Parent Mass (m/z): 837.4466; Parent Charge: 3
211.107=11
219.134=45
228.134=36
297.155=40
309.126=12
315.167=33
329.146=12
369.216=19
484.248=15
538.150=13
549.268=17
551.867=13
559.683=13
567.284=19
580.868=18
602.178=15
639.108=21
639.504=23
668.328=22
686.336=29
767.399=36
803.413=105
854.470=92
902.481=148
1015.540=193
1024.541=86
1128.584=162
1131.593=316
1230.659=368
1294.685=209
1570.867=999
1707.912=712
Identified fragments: y2 at 219.134, y8 at 803.413, b2 at 228.134, b3 at 315.167, b14 at 1570.867, b15 at 1707.912, b15++ at 854.470, b2-NH3 at 211.107, b3-H2O at 297.155, b18-NH3++ at 1015.540
Proposed peptides:
#1 LNSVQSSERPLFLVHPIEGSTTV (60%)
#2 other (40%)

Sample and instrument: Biological source: Homo sapiens. Experimental condition: clinical group: ovarian cancer metastasis; extract: ECM enrichment, urea solubilization, trypsin digest. Proteins were digested with trypsin. MS used: Q Exactive.